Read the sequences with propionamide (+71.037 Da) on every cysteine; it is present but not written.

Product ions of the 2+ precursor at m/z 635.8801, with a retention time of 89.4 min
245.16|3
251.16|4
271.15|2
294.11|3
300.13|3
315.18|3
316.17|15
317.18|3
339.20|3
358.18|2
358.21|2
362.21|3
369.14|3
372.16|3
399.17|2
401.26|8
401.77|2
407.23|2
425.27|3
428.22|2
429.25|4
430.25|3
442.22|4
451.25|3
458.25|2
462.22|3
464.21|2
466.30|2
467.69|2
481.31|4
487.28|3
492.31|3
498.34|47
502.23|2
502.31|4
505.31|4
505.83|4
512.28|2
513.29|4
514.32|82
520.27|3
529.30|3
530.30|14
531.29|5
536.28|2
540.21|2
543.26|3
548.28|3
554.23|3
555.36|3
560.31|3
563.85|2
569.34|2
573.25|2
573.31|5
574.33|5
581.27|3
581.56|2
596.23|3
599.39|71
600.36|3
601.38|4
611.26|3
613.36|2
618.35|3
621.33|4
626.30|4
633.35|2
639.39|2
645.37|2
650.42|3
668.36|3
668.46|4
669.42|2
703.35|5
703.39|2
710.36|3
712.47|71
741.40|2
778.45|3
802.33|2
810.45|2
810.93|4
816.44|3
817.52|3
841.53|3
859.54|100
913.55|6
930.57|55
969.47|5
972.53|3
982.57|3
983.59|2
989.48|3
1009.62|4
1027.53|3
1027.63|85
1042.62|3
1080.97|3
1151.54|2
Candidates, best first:
1. SGVPAFLTPLLR - near certain
Modifications: none | Calculated monoisotopic mass: 1269.7445 Da | Precursor error: +0.9 ppm | Intensity explained: 69% | Bond coverage: 7 of 11 | Precursor neutral mass: 1269.746 Da | Order not fixed by the main ion series: S1-G2, P9-R12
Peak identities:
316.17: PAF internal
429.25: PAFL internal
481.31: y(4)-NH3
498.34: y(4)
505.31: y(9)-H2O++
514.32: y(9)++
530.30: PAFLT internal
563.85: y(10)++
599.39: y(5)
712.47: y(6)
841.53: y(7)-H2O
859.54: y(7)
913.55: y(8)-NH3
930.57: y(8)
1009.62: y(9)-H2O
1027.63: y(9)

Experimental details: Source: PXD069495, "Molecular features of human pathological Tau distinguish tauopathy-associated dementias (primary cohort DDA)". The sample material stems from Homo sapiens. The sample: material: cerebral cortex; clinical group: chronic traumatic encephalopathy; extract: sarkosyl-insoluble fraction. The peptides come from proteins digested with trypsin. Recorded on timsTOF Pro.